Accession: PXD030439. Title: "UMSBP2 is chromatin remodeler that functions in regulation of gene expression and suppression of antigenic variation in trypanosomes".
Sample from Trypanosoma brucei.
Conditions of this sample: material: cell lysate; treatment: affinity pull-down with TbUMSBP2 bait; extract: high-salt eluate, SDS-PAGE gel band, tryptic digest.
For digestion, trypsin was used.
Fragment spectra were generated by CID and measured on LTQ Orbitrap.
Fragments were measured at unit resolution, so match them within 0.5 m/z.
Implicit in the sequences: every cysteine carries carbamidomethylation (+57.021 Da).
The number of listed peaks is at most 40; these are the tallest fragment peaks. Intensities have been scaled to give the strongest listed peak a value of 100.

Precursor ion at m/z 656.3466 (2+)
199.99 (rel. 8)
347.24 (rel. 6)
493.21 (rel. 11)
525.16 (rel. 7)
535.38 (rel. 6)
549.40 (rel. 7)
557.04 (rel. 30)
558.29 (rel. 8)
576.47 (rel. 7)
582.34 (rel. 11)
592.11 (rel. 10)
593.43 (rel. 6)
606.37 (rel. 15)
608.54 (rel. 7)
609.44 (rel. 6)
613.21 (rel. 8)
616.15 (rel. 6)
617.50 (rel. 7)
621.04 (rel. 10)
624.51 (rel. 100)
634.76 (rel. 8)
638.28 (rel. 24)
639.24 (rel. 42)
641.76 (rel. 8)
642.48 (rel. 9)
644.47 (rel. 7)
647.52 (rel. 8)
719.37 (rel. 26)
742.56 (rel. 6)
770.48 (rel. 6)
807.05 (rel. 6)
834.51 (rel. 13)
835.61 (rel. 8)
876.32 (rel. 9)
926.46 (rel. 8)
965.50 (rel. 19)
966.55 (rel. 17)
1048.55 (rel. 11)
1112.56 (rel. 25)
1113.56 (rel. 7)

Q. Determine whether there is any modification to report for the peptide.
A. Yes. Mods: oxidation on M9.

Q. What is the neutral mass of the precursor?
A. 1310.679 Da, calculated as (m/z − 1.00728) × 2.

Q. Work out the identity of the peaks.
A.
y4: 493.21
y5 +I: 606.37
y6 +I: 719.37
y7 +D: 834.51
y8 +M: 965.50
y9 +F: 1112.56
y9 2+: 557.04
y10 2+ +Q: 621.04
b2 +AQ: 199.99
b3 +F: 347.24
b5 +MD: 593.43
prec-H2O 2+: 647.52
y7 iso1: 835.61
y9 iso1: 1113.56

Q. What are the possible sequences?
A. AQFMDIIAM[Oxidation]KK (prob. 99%)

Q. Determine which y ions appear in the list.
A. y4, y5, y6, y7, y8, y9 and y10.

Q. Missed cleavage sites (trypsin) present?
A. Cleavage was missed after K10, for a total of 1.